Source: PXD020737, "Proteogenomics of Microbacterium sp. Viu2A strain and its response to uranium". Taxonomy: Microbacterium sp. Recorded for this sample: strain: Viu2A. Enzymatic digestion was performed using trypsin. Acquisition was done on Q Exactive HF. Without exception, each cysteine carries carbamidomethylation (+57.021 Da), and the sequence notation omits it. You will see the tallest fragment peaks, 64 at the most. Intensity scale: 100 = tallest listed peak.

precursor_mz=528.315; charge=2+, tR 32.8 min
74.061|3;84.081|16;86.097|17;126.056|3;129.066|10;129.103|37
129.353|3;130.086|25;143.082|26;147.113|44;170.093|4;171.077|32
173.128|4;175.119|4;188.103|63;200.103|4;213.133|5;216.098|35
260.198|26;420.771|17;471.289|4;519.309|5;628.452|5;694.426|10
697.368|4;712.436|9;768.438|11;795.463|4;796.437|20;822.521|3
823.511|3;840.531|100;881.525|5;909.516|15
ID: NTPDRLVLK
Reliability: firm
Bonds covered: 6 of 8
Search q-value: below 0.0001
Precursor neutral mass: 1054.615 Da
Order taken from the database: P3-D4, R5-L6
Peak identities: 74.06 imm. T, 84.08 imm. K-NH3, 86.10 imm. L/I, 129.10 y1-H2O, 130.09 y1-NH3, 147.11 y1, 188.10 a2, 216.10 b2, 260.20 y2, 420.77 y7^2, 471.29 y8^2, 519.31 parent-H2O^2, 628.45 y5, 694.43 int(PDRLVL), 697.37 b6, 768.44 a7, 796.44 b7, 822.52 y7-H2O, 823.51 y7-NH3, 840.53 y7, 881.53 a8, 909.52 b8